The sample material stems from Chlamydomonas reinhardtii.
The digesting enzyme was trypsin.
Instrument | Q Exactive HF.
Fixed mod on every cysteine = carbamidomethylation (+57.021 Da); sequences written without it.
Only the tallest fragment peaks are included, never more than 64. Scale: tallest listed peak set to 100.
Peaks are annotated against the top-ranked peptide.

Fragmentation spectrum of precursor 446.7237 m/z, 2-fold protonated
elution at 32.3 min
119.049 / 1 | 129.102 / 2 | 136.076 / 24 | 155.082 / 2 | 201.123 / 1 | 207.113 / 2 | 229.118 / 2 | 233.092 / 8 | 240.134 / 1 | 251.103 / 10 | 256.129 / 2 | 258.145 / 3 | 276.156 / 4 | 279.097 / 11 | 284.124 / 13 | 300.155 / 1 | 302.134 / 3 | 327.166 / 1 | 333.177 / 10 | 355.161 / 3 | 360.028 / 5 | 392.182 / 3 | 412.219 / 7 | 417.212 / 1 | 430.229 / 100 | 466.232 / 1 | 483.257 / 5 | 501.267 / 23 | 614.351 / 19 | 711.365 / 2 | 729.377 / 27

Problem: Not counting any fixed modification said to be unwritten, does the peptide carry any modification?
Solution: No, nothing to report.

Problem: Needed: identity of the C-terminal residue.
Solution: Residue: lysine (K).

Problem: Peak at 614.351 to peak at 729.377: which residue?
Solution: The two peaks differ by 115.026; this matches aspartate (D), residue mass 115.027.

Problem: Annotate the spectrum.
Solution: 430.229 y4, 729.377 y7, 136.076 immonium Y, 501.267 y5, 614.351 y6, 284.124 PGE internal, 279.097 b2, 251.103 a2, 333.177 y3, 412.219 y4-H2O, 483.257 y5-H2O, 276.156 y2, 355.161 APGE internal, 258.145 y2-H2O, 392.182 b3, 711.365 y7-H2O, 229.118 DL internal, 155.082 PG internal, 129.102 y1-H2O, 300.155 DLA internal, 201.123 DL-CO internal

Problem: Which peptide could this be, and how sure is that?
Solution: YDLAPGEK (very high, 99%)

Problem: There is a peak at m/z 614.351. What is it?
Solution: mz=614.351; ion=y6; description=the last 6 residues (LAPGEK), charge 1+

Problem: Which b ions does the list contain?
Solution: b2 and b3.

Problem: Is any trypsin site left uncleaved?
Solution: None were missed.

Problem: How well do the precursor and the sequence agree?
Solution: The m/z calculates to 446.7242, so the error is -1.1 ppm.